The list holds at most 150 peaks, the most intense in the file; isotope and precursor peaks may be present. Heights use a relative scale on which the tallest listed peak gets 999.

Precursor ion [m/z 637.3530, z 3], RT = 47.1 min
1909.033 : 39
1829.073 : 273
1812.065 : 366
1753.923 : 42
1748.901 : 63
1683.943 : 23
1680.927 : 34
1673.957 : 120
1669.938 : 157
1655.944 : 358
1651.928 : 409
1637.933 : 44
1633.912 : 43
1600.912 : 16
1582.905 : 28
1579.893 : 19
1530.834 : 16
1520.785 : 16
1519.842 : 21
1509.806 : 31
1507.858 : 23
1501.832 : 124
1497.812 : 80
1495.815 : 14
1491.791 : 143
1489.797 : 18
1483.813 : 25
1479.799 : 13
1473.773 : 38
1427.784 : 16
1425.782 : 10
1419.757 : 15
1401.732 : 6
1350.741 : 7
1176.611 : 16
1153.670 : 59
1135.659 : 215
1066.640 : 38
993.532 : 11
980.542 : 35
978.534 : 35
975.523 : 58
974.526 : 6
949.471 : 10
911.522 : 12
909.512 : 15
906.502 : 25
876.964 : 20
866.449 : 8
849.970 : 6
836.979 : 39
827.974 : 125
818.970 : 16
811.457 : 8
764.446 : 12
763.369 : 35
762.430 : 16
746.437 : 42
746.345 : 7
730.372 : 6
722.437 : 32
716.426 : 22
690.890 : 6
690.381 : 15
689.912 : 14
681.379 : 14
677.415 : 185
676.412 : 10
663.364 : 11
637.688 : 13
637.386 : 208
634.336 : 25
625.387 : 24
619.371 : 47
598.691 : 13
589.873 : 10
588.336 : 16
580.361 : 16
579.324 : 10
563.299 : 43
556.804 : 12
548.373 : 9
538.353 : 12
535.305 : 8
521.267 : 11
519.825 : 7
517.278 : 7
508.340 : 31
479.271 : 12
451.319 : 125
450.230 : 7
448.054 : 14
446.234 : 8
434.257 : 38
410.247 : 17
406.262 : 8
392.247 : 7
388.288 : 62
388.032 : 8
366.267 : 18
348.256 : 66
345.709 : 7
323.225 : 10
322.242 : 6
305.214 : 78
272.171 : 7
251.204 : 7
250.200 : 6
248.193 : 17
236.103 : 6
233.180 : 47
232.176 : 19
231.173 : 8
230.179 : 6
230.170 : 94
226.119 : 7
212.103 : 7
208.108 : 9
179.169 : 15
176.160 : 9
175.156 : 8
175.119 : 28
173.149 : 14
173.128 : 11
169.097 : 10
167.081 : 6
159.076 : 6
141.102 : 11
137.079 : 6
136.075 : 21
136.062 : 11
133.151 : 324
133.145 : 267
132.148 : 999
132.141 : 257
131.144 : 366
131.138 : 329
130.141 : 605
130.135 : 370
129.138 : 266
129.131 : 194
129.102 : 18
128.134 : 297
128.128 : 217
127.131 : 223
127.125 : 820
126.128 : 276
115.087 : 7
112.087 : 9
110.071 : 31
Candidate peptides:
1) (tmtpro)-EEAK(tmtpro)S(ph)PEK(tmtpro) (near certain, 99%)
Monoisotopic mass: 1909.0379 Da
Error: -0.4 ppm
Share of listed intensity explained: 60%
Bonds covered: 7 of 7
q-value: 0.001
From protein: Neurofilament heavy polypeptide (Nefh, P16884)
Order not shown by the fragments: none
Matched peaks: 451.319 (y1+) | 580.361 (y2+) | 677.415 (y3+) | 434.257 (b1+) | 563.299 (b2+) | 634.336 (b3+) | 1066.640 (b4+) | 730.372 (b7++) | 746.437 (y4-H3PO4+) | 589.873 (y5-H3PO4++) | 625.387 (y6-H3PO4++) | 689.912 (y7-H3PO4++) | 1135.659 (b5-H3PO4+) | 681.379 (b7-H3PO4++) | 406.262 (a1+) | 535.305 (a2+) | 305.214 (tag ion) | 126.128 (reporter ion) | 127.125 (reporter ion) | 127.131 (reporter ion) | 128.128 (reporter ion) | 128.134 (reporter ion) | 129.131 (reporter ion) | 129.138 (reporter ion) | 130.135 (reporter ion) | 130.141 (reporter ion) | 131.138 (reporter ion) | 131.144 (reporter ion) | 132.141 (reporter ion) | 132.148 (reporter ion) | 133.145 (reporter ion) | 133.151 (reporter ion)

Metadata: Species sampled: Rattus norvegicus. Conditions of this sample: material: hippocampus; time: aged (70 weeks old at start); extract: phosphopeptide enrichment; tmt mix: ethanol gavage and water gavage rats; fraction: 5. enzyme=trypsin. The peptides were measured on Q Exactive HF.